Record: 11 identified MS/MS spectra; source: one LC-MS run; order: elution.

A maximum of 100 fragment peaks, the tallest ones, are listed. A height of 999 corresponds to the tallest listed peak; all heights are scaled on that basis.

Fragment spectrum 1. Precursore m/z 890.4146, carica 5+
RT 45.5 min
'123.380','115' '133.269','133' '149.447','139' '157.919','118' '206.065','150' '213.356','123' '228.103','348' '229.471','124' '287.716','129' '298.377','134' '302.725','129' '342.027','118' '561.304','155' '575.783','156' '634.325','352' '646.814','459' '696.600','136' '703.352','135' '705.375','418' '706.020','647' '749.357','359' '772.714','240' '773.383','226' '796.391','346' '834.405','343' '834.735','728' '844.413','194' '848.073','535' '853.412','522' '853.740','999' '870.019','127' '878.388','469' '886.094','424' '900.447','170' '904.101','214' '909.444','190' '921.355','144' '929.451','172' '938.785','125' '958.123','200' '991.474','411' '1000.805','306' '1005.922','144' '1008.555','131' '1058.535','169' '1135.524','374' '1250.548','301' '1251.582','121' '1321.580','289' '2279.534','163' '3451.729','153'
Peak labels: 634.33: y5; 705.38: b9++; 706.02: b16+++; 749.36: y6; 772.71: b18+++; 796.39: b19+++; 834.41: b20+++; 834.74: b20+++ isotope; 853.41: b21+++; 853.74: b21+++ isotope; 878.39: y7; 909.44: b23+++; 991.47: y8; 1058.54: b16++; 1135.52: y10; 1250.55: y11; 1321.58: y12
Best hit: (tmt)-TASVEYK(tmt)GDGGRHPSDEAANGPASGEQADGSLEDSC(cam)IVR, fairly confident

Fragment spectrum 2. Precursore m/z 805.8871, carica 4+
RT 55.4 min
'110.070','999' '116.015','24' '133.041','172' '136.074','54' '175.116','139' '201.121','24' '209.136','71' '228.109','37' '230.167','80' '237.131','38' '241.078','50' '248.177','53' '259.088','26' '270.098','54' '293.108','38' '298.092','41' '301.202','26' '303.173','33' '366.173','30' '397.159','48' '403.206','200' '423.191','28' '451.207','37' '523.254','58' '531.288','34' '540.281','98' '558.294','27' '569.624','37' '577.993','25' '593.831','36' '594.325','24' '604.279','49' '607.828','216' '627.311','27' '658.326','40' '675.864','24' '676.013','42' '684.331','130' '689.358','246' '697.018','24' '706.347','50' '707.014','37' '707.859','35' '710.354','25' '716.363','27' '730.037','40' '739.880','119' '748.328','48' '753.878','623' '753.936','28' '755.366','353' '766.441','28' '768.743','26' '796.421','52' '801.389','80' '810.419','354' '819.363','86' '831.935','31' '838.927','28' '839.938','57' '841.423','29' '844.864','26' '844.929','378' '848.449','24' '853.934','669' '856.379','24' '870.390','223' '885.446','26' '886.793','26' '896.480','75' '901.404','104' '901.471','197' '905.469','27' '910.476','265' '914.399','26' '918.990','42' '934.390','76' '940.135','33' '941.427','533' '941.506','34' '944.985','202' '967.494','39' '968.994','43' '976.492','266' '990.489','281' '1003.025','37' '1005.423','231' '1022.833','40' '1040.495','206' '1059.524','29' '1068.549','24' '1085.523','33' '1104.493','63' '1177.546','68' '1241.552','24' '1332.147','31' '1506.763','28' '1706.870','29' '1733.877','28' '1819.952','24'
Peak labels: 110.07: H immonium; 133.04: C(cam) immonium; 136.07: Y immonium; 175.12: y1; 201.12: int VT; 209.14: int HV-CO; 230.17: cleaved tag; 237.13: int HV; 270.10: int C(cam)H-CO; 293.11: int YE; 298.09: int C(cam)H; 301.20: b1; 303.17: y2; 397.16: int C(cam)HV; 423.19: int HVAD; 531.29: b3; 540.28: y5-CH4SO; 558.29: b9++; 604.28: y5; 607.83: b10++; 627.31: y6-CH4SO; 684.33: y7-CH4SO; 689.36: b11++; 706.35: b17+++; 748.33: y7; 753.88: b12++; 755.37: y8-CH4SO; 801.39: b20+++; 810.42: b13++; 819.36: y8; 841.42: b6-NH3; 844.93: b14-H2O++; 853.93: b14++; 870.39: y9-CH4SO; 901.47: b15-H2O++; 910.48: b15++; 934.39: y9; 941.43: y10-CH4SO; 990.49: b16++; 1005.42: y10; 1040.50: y11-CH4SO; 1104.49: y11; 1177.55: y12-CH4SO; 1241.55: y12; 1506.76: b12; 1706.87: b14; 1819.95: b15
Best hit: (tmt)-ATEGNRVTGVYELSLC(cam)HVADAGSPGM(ox)QR, confident

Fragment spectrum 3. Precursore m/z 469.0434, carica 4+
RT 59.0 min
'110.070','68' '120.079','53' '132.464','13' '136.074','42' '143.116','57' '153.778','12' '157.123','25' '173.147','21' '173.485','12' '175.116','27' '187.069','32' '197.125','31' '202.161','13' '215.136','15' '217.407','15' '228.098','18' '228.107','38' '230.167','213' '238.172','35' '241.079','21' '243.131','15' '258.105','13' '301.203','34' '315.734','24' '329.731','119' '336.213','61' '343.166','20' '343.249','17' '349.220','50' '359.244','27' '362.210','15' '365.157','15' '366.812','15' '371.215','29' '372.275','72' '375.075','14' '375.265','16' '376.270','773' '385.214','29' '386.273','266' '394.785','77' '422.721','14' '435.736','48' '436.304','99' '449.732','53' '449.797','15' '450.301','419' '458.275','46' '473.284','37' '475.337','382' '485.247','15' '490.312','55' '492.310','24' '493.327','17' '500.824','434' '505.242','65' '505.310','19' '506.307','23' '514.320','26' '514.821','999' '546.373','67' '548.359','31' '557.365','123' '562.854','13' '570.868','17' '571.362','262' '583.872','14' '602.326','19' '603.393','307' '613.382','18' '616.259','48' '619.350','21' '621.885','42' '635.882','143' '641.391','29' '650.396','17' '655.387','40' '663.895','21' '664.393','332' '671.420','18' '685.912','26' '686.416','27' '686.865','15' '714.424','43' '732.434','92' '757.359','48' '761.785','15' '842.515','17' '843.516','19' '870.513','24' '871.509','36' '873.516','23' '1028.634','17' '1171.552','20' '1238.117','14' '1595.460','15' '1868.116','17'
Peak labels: 187.07: int EG; 215.14: int EL-CO; 230.17: cleaved tag; 238.17: y2++; 243.13: int EL; 258.11: int QE; 301.20: b1; 329.73: b2++; 359.24: y1-NH3; 376.27: y1; 386.27: b3++; 450.30: b4++; 475.34: y2; 506.31: b5-NH3++; 514.82: b5++; 546.37: y3; 562.85: b6-NH3++; 571.36: b6++; 603.39: y4; 635.88: b7++; 655.39: b8-H2O++; 664.39: b8++; 714.42: y5-H2O; 732.43: y5; 1028.63: b5
Best hit: (tmt)-AK(tmt)LQELEGAVK(tmt), confident

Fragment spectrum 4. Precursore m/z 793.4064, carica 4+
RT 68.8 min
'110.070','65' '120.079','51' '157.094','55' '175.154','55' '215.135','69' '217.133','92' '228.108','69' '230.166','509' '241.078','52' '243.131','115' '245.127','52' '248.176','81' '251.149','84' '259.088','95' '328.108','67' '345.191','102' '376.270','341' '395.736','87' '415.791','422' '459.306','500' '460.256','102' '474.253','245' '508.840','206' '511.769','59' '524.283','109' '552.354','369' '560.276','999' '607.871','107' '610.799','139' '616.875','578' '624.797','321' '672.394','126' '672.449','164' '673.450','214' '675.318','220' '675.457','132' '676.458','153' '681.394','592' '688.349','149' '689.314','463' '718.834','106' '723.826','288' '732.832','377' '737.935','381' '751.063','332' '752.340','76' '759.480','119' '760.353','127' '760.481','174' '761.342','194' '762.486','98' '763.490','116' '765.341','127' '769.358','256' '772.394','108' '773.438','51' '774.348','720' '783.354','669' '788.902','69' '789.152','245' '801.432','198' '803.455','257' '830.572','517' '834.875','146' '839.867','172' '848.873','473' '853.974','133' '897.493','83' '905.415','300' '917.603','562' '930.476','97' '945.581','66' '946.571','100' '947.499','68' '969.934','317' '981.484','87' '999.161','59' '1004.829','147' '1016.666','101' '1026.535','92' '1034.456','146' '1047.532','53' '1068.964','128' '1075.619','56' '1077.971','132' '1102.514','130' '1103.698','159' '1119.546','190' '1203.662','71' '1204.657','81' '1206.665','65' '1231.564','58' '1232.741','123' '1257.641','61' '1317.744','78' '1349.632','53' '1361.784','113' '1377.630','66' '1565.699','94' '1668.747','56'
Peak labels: 120.08: F immonium; 215.14: int LE-CO; 217.13: int ML-CO; 230.17: cleaved tag; 241.08: int EE-H2O; 243.13: int LE; 245.13: int ML; 251.15: b2++; 259.09: int EE; 345.19: b1; 376.27: y1; 415.79: y3++; 459.31: y4++; 474.25: b6++; 508.84: y5++; 552.35: y6++; 560.28: b8++; 607.87: y7-H2O++; 616.88: y7++; 624.80: b9++; 672.39: y8-H2O++; 681.39: y8++; 688.35: b4-NH3; 689.31: b10++; 723.83: b11-H2O++; 732.83: b11++; 737.94: y9++; 774.35: b12-H2O++; 783.35: b12++; 788.90: precursor-H2O++++; 789.15: precursor-NH3++++; 801.43: b5-NH3; 803.46: y10++; 830.57: y3; 839.87: b13-H2O++; 848.87: b13++; 853.97: y11++; 897.49: y12++; 905.42: b14++; 917.60: y4; 930.48: b6-NH3; 947.50: b6; 969.93: b15++; 1016.67: y5; 1026.54: y14++; 1034.46: b16++; 1068.96: b17-H2O++; 1077.97: b17++; 1102.51: b8-NH3; 1103.70: y6; 1119.55: b8; 1231.56: b9-NH3; 1232.74: y7; 1349.63: a10; 1361.78: y8; 1377.63: b10; 1565.70: b12
Best hit: (tmt)-DRFGLEGDEESTMLEESVSPK(tmt)K(tmt), confident

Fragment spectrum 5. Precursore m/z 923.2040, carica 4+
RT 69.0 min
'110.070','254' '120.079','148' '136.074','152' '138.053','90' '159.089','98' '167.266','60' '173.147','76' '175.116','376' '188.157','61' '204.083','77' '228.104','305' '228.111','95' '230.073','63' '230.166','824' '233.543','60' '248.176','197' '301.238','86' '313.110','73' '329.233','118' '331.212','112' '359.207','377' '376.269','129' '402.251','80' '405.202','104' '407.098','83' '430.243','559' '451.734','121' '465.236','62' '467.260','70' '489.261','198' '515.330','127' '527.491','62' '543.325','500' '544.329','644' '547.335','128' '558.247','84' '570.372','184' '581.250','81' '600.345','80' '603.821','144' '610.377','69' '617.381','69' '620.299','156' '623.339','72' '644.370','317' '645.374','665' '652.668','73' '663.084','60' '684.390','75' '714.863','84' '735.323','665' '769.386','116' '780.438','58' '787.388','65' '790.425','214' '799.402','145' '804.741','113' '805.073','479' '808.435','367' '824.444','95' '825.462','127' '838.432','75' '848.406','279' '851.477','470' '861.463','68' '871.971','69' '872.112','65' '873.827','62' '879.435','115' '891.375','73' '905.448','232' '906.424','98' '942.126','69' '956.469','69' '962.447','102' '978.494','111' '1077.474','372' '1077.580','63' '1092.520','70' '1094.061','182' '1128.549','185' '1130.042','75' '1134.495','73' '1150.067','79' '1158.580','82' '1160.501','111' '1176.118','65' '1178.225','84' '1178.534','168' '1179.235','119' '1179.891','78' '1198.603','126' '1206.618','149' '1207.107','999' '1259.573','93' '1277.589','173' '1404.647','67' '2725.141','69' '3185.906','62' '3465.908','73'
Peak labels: 136.07: Y immonium; 175.12: y1; 230.17: cleaved tag; 301.24: a1; 329.23: b1; 405.20: y3; 407.10: int C(cam)MD; 489.26: b2; 603.82: y8++; 620.30: b3; 735.32: b4; 769.39: y11++; 805.07: y16+++; 848.41: b5; 962.45: b6; 1077.47: b7; 1094.06: y14++; 1150.07: y15-NH3++; 1158.58: y15++; 1160.50: b8-H2O; 1198.60: y16-NH3++; 1207.11: y16++; 1259.57: b9-H2O; 1277.59: b9
Best hit: (tmt)-VC(cam)MDLNDTVPEYK(tmt)ETTEESVK(tmt)ETER, confident

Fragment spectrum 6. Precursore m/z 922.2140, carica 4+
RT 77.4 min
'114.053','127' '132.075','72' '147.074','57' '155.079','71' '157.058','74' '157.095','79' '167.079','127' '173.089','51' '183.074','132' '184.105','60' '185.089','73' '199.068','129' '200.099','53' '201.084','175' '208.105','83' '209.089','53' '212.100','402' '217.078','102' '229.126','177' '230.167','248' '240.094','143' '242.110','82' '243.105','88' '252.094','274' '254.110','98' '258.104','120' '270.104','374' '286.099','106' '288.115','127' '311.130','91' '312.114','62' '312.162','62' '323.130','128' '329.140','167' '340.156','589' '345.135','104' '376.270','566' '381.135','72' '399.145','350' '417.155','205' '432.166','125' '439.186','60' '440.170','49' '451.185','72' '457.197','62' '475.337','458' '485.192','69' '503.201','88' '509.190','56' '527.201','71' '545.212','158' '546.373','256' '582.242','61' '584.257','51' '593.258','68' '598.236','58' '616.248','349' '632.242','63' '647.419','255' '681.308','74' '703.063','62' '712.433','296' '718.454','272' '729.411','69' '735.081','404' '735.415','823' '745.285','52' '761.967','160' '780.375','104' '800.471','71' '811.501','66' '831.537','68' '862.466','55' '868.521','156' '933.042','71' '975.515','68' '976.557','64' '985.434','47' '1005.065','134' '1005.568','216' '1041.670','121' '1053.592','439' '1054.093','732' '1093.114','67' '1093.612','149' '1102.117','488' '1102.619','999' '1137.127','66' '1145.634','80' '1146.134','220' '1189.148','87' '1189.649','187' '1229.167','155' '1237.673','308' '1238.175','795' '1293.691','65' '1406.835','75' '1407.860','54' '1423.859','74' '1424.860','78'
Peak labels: 114.05: b1; 155.08: int PG; 157.10: int PS-CO; 167.08: int PS-H2O; 173.09: a2; 183.07: b2-H2O; 184.11: int PN-CO; 185.09: int PS; 199.07: int SE-H2O; 200.10: int QA; 201.08: b2; 212.10: int PN; 217.08: int SE; 230.17: cleaved tag; 240.09: int EQ-H2O; 242.11: int PGS; 243.11: int NQ; 258.10: int EQ; 270.10: b3-H2O; 288.12: b3; 311.13: int EQA-H2O; 329.14: int EQA; 340.16: int QPN; 345.14: int SEQ; 376.27: y1; 399.15: b4-H2O; 417.16: b4; 432.17: int SSEQ; 457.20: int QAEQ; 475.34: y2; 485.19: int PGSEN; 527.20: b5-H2O; 545.21: b5; 546.37: y3; 582.24: int PPGSEN; 584.26: int PGSENV; 598.24: b6-H2O; 616.25: b6; 647.42: y4; 712.43: y11++; 718.45: y5; 735.08: y19+++; 735.42: y19+++ isotope; 745.29: b7; 761.97: y12++; 811.50: y13++; 831.54: y6; 868.52: y14++; 933.04: y15++; 976.56: y16++; 1005.07: y17++; 1005.57: y17++ isotope; 1041.67: y8; 1053.59: y18++; 1054.09: y18++ isotope; 1093.11: y19-H2O++; 1093.61: y19-NH3++; 1102.12: y19++; 1102.62: y19++ isotope; 1137.13: y20-NH3++; 1145.63: y20++; 1189.15: y21++; 1189.65: y21++ isotope; 1229.17: y22-NH3++; 1237.67: y22++; 1238.18: y22++ isotope; 1406.84: y11-NH3; 1423.86: y11; 1424.86: y11 isotope
Best hit: (ac)-ASSEQAEQPNQPSSPPGSENVVPREPLIATAVK(tmt), confident

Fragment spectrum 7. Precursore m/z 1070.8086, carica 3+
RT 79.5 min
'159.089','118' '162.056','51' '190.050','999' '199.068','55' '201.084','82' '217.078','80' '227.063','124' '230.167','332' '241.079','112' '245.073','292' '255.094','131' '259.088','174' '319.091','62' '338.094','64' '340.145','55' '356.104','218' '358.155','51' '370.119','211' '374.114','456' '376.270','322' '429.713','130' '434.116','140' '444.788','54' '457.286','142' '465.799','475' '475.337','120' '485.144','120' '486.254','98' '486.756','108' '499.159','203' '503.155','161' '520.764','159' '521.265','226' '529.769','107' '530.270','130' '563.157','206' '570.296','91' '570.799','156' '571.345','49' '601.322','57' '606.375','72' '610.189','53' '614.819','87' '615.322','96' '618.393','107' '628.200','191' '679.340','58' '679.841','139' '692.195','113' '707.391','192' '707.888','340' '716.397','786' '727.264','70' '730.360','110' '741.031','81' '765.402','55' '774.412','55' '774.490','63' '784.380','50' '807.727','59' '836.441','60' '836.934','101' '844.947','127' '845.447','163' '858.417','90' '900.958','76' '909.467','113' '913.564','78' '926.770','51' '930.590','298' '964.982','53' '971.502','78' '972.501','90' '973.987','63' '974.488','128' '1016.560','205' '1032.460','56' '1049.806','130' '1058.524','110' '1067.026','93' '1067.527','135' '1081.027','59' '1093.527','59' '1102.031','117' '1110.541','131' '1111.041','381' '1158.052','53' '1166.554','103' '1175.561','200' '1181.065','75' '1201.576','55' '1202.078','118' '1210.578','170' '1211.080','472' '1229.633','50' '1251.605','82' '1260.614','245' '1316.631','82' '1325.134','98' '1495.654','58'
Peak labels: 159.09: W immonium; 162.06: a1; 190.05: b1; 199.07: int ES-H2O; 201.08: int AE; 217.08: int ES; 227.06: int ED-H2O; 230.17: cleaved tag; 241.08: int EE-H2O; 245.07: int ED; 255.09: b2-CH4SO; 259.09: int EE; 319.09: b2; 340.15: int EEV-H2O; 356.10: int EDE-H2O; 358.16: int EEV; 370.12: b3-CH4SO; 374.11: int EDE; 376.27: y1; 434.12: b3; 457.29: y5-NH3++; 465.80: y5++; 499.16: b4-CH4SO; 503.16: int EDEE; 563.16: b4; 571.35: y7-NH3++; 618.39: y3; 628.20: b5-CH4SO; 692.20: b5; 707.39: y10-H2O++; 707.89: y10-NH3++; 716.40: y10++; 727.26: b6-CH4SO; 765.40: y11-NH3++; 774.49: y4; 836.44: y13-NH3++; 844.95: y13++; 845.45: y13++ isotope; 900.96: y14-NH3++; 909.47: y14++; 913.56: y5-NH3; 930.59: y5; 964.98: y15-H2O++; 973.99: y15++; 974.49: y15++ isotope; 1067.03: y16++; 1067.53: y16++ isotope; 1102.03: y17-NH3++; 1110.54: y17++; 1166.55: y18-NH3++; 1201.58: y19-H2O++; 1202.08: y19-H2O++ isotope; 1210.58: y19++; 1211.08: y19++ isotope; 1251.61: y20-NH3++
Best hit: (ac)-M(ox)EDEEVAESWEEAADSGEIDRRLEK(tmt), confident
Probable co-eluting peptide: (tmt)-AYHEQLSVAEITNAC(cam)FEPANQMVK(tmt) (3+), giving 475.34: y2; 601.32: b3; 606.38: y3; 730.36: b4; 858.42: b5; 971.50: b6; 1016.56: y7; 1058.52: b7

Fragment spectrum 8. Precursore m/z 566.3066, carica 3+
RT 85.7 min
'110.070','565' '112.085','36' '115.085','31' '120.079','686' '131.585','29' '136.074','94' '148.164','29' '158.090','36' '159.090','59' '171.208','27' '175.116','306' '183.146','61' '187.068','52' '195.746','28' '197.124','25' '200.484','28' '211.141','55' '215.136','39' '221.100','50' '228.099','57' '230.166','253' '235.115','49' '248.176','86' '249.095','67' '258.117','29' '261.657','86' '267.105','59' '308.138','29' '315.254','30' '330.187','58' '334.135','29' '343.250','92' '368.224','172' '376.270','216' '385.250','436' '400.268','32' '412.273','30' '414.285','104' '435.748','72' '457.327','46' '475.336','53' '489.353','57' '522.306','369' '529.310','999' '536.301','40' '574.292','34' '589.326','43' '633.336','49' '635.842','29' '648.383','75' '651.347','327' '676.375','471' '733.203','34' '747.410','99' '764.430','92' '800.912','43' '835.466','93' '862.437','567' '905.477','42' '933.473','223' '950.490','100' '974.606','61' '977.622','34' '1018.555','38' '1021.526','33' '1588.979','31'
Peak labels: 110.07: H immonium; 112.09: R-NH3 immonium; 120.08: F immonium; 158.09: y1-NH3; 175.12: y1; 183.15: int PL-CO; 187.07: int AD; 211.14: int PL; 230.17: cleaved tag; 235.12: int HP; 249.10: int EH-H2O; 261.66: y4++; 267.11: int EH; 315.25: a1; 334.14: int ADF; 343.25: b1; 368.22: y3-NH3; 385.25: y3; 414.29: b2; 522.31: y4; 529.31: b3; 633.34: y5-H2O; 648.38: a4; 651.35: y5; 676.38: b4; 747.41: b5; 764.43: y6; 835.47: y7; 862.44: b6; 905.48: a7; 933.47: b7; 950.49: y8; 1021.53: y9
Best hit: (tmt)-LADFADALEHPLR, confident

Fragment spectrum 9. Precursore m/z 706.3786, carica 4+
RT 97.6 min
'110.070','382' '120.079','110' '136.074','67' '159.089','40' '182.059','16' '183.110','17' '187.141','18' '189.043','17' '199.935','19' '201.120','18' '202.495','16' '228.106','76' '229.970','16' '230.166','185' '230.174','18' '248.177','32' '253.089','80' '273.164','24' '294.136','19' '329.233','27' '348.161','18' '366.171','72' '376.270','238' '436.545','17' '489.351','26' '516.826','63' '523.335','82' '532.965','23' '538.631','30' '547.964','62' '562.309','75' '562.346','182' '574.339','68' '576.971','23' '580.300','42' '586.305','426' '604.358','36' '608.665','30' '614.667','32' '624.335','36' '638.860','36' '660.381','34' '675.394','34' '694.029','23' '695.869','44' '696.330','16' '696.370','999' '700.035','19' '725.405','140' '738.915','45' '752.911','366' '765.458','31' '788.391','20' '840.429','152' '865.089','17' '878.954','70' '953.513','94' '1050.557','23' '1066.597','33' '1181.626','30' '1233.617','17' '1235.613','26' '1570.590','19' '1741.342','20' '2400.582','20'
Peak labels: 110.07: H immonium; 120.08: F immonium; 136.07: Y immonium; 159.09: W immonium; 230.17: cleaved tag; 253.09: int HD; 273.16: y2-NH3++; 329.23: b1; 366.17: int DLH; 376.27: y1; 516.83: b5++; 547.96: b10+++; 562.35: y2; 574.34: b6++; 586.31: b11+++; 604.36: b3; 638.86: b7++; 675.39: b4; 696.37: b8++; 700.04: b14+++; 725.41: y3; 752.91: b9++; 840.43: y4; 878.95: b11++; 953.51: y5; 1066.60: y6; 1181.63: y7
Best hit: (tmt)-VQFAK(tmt)DEDLHDILDYWK(tmt), confident

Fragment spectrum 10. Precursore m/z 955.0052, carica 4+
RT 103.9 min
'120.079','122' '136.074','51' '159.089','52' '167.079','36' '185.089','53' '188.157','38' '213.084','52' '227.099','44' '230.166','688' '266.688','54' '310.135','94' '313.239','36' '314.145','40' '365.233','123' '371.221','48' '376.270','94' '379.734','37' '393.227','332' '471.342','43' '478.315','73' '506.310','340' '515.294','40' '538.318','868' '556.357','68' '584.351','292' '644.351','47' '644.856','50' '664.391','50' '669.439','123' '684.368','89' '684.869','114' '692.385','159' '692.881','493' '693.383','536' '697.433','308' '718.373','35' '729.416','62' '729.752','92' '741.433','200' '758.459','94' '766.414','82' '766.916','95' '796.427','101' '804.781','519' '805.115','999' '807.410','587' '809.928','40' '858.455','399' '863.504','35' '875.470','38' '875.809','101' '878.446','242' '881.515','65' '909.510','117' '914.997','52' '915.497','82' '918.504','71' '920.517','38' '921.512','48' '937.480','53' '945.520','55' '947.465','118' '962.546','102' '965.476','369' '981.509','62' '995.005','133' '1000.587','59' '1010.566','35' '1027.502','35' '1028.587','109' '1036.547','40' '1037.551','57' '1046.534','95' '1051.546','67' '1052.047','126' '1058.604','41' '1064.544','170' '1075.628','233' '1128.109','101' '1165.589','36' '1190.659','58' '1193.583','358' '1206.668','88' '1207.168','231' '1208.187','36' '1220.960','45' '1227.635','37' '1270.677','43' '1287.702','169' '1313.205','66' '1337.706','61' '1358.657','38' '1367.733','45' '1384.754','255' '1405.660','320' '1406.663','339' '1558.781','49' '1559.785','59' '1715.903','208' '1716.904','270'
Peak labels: 120.08: F immonium; 136.07: Y immonium; 159.09: W immonium; 167.08: int PS-H2O; 185.09: int PS; 213.08: int PD; 227.10: int EP; 230.17: cleaved tag; 266.69: y2++; 310.14: int PDP; 365.23: a1; 371.22: y4-NH3++; 376.27: y1; 379.73: y4++; 393.23: b1; 471.34: int K(tmt)I; 478.32: a2; 506.31: b2; 538.32: y7++; 584.35: int PEK(tmt); 644.35: y9++; 644.86: y9++ isotope; 664.39: a3; 684.37: y10-NH3++; 684.87: y10-NH3++ isotope; 692.39: b3; 692.88: y10++; 693.38: y10++ isotope; 697.43: int PEK(tmt)I; 729.42: y15+++; 729.75: y15+++ isotope; 741.43: y4-NH3; 758.46: y4; 766.41: y11++; 766.92: y11++ isotope; 796.43: int PDPEK(tmt); 804.78: y17+++; 805.12: y17+++ isotope; 807.41: b4; 809.93: y12++; 858.46: y13++; 875.47: y19+++; 875.81: y19+++ isotope; 878.45: b5; 881.52: int PEK(tmt)IPS; 909.51: int PDPEK(tmt)I; 915.00: y14++; 915.50: y14++ isotope; 937.48: a6; 945.52: y6-NH3; 947.47: b6-H2O; 962.55: y6; 965.48: b6; 995.01: b13++; 1036.55: a7; 1046.53: b7-H2O; 1051.55: b14++; 1052.05: b14++ isotope; 1058.60: y7-NH3; 1064.54: b7; 1075.63: y7; 1165.59: a8; 1190.66: y8; 1193.58: b8; 1206.67: y17++; 1207.17: y17++ isotope; 1270.68: y9-NH3; 1287.70: y9; 1367.73: y10-NH3; 1384.75: y10; 1405.66: b10; 1406.66: b10 isotope; 1715.90: y13; 1716.90: y13 isotope
Best hit: (tmt)-YLWDASVEPDPEK(tmt)IPSFPPDLGFPERK(tmt), confident

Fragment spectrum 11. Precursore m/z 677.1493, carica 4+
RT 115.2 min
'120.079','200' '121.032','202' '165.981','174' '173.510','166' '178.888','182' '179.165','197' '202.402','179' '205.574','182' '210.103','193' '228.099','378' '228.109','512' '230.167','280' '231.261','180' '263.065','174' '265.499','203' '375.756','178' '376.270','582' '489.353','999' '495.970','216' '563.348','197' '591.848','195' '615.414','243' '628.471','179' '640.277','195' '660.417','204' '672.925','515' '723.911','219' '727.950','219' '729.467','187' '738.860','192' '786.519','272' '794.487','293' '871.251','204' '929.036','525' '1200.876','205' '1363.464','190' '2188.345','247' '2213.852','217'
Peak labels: 120.08: F immonium; 230.17: cleaved tag; 376.27: y1; 489.35: y2; 615.41: b7++; 660.42: b4; 672.93: b8++; 729.47: b9++; 786.52: y5
Best hit: (tmt)-LFGLLVK(tmt)DIEAM(ox)DPSILK(tmt), fairly confident

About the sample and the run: This sample is of Mus musculus origin. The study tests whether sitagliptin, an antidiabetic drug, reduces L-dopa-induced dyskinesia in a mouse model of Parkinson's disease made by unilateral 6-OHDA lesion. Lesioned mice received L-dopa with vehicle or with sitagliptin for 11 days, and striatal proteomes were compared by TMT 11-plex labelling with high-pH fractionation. Proteins were proteolysed with trypsin. Instrument and fragmentation method: Orbitrap Exploris 240, HCD.